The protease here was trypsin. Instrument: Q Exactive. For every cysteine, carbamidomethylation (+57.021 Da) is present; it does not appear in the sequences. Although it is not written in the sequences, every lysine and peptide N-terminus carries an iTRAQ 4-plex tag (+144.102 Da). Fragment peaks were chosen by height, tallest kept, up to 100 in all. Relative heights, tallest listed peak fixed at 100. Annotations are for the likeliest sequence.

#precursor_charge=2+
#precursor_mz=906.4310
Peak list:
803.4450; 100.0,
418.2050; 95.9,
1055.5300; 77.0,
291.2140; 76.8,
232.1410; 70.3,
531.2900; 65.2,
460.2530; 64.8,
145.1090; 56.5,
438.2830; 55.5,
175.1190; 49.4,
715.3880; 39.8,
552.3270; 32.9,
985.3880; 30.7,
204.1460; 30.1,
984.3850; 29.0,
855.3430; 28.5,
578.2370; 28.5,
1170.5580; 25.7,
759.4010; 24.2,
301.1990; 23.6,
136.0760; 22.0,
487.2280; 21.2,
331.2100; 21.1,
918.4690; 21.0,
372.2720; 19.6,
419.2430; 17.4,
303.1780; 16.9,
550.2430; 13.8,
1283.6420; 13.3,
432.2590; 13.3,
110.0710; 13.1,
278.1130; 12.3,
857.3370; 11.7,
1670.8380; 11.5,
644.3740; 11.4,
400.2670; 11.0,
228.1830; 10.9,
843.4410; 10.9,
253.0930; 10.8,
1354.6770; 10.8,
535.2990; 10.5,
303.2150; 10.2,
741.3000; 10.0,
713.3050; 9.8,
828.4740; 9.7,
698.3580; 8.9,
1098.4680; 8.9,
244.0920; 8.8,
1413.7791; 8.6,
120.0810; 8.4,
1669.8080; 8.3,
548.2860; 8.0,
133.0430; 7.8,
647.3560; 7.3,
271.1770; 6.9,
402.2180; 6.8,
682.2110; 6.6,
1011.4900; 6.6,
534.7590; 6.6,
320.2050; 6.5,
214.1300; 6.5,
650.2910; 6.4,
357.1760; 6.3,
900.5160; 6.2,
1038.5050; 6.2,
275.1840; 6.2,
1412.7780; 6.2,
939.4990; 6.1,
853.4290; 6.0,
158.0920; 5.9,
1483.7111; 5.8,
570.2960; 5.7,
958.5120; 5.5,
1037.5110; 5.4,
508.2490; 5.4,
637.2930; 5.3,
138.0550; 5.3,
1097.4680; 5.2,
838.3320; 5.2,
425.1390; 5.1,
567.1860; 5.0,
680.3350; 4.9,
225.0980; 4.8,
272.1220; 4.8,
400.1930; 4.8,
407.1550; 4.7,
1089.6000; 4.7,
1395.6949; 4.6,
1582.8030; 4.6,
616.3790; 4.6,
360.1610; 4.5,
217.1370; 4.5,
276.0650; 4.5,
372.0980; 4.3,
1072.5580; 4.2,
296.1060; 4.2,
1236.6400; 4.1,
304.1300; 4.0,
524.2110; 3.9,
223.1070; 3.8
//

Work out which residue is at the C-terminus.
Lysine, i.e. K.

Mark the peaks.
y1 +K at 291.2140 | y2 +F at 438.2830 | y3 +N at 552.3270 | y4 +Y at 715.3880 | y5 +I at 828.4740 | b1 +S at 232.1410 | b2 +A at 303.1780 | b3 +D at 418.2050 | b4 +C at 578.2370 | b5 +Y at 741.3000 | b6 +N at 855.3430 | b7 +E at 984.3850 | b8 +I at 1097.4680 | y3-NH3 at 535.2990 | y4-NH3 at 698.3580 | y6-H2O at 939.4990 | b3-H2O at 400.1930 | a1 at 204.1460 | a2 at 275.1840 | a4 at 550.2430 | a5 at 713.3050 | internal NEI at 357.1760 | internal YNE at 407.1550 | internal CYNE at 567.1860 | Imm-F at 120.0810 | Imm-C(cam) at 133.0430 | Imm-Y at 136.0760 | intact tag at 145.1090 | b7 iso1 at 985.3880

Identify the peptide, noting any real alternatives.
SADCYNEIYNFK, very strong

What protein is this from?
Transmembrane protein 87A (Tmem87a, Q8BXN9), residues 86 to 97.

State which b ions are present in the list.
b1, b2, b3, b4, b5, b6, b7 and b8.

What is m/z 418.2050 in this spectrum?
The ion b3 gives the peak at m/z 418.2050; it corresponds to the first 3 residues (SAD), charge 1+.

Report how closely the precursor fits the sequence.
Calculation gives m/z 906.4293, hence an error of +1.9 ppm.